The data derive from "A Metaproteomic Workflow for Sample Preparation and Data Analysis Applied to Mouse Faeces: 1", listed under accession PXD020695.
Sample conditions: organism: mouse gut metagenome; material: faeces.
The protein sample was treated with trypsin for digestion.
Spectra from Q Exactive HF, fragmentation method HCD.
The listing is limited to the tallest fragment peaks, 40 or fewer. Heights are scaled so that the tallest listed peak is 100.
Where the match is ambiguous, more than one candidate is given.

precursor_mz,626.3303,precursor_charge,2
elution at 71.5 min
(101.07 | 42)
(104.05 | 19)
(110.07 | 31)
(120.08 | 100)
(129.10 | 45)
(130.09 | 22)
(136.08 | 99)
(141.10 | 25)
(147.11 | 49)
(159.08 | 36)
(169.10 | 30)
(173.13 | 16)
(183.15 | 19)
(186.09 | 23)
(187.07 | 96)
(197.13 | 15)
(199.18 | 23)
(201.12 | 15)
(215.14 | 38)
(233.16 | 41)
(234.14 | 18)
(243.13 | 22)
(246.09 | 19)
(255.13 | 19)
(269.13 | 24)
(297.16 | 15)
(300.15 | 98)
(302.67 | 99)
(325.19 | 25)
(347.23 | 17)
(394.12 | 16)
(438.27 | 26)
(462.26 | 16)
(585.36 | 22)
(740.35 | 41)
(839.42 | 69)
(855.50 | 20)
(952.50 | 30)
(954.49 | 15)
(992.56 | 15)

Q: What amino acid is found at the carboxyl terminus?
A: K, lysine.

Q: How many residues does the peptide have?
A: Peptide length = 11 residues.

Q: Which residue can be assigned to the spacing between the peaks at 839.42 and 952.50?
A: The gap amounts to 113.08; the matching residue is leucine or isoleucine (L/I) at residue mass 113.08.

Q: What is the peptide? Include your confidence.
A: DALIVYDDLSK (0.99)

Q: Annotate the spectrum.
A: 129.10 [y_1-H2O+]; 130.09 [y_1-NH3+]; 136.08 [Y immonium]; 147.11 [y_1+]; 159.08 [a_2+]; 173.13 [int. LS-CO]; 187.07 [b_2+]; 201.12 [int. LS]; 234.14 [y_2+]; 300.15 [b_3+]; 347.23 [y_3+]; 394.12 [int. YDD]; 462.26 [y_4+]; 740.35 [y_6+]; 839.42 [y_7+]; 952.50 [y_8+]

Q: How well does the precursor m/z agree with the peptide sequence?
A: The deviation from the calculated m/z of 626.3270 is +5.3 ppm.

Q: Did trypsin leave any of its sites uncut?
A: It has none.

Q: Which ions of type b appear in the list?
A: b2 and b3.